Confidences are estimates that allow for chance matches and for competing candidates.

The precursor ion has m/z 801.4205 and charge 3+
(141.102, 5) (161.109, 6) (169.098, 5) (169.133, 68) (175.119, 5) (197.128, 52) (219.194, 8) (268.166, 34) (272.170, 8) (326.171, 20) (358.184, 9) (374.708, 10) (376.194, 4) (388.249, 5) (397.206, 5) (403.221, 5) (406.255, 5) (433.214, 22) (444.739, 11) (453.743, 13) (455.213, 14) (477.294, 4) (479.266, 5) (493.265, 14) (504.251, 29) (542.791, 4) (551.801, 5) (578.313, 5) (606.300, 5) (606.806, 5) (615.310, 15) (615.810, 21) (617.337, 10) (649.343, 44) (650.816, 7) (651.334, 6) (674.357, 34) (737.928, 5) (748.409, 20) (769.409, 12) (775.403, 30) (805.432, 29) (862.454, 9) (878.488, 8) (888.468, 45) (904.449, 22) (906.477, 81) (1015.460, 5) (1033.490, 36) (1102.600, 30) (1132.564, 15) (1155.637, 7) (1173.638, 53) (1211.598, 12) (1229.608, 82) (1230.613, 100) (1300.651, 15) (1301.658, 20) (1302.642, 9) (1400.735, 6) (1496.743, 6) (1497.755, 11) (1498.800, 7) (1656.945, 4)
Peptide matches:
* (itraq8)-TAGDVGTPVAPVEETGLAGSGGR (confident, 99%)
PTMs: an iTRAQ 8-plex tag on the N-terminus | Precursor error: +0.2 ppm | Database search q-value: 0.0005 | Protein's organism: Phaeodactylum tricornutum
Peak assignments:
175.119 → y1
376.194 → y4
433.214 → y5
504.251 → y6
617.337 → y7
674.357 → y8
775.403 → y9
904.449 → y10
1033.490 → y11
1132.564 → y12
1229.608 → y13
615.310 → y13^2
1300.651 → y14
650.816 → y14^2
1496.743 → y16
406.255 → b1
477.294 → b2
649.343 → b4
748.409 → b5
805.432 → b6
906.477 → b7
1102.600 → b9
1173.638 → b10
1498.800 → b13
358.184 → y4-H2O
1015.460 → y11-H2O
1211.598 → y13-H2O
606.300 → y13-H2O^2
606.806 → y13-NH3^2
888.468 → b7-H2O
1155.637 → b10-H2O
878.488 → a7
141.102 → internal AP-CO
169.098 → internal AP
169.133 → internal PV-CO
197.128 → internal PV
268.166 → internal PVA
326.171 → internal PVE
397.206 → internal APVE
455.213 → internal PVEE
615.810 → y13^2 isotope
1230.613 → y13 isotope
1301.658 → y14 isotope

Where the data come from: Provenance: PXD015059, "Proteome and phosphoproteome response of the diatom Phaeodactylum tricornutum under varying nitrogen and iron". Origin (species): Phaeodactylum tricornutum. The sample: material: cells. Enzyme: trypsin. Acquisition was done on LTQ Orbitrap Velos.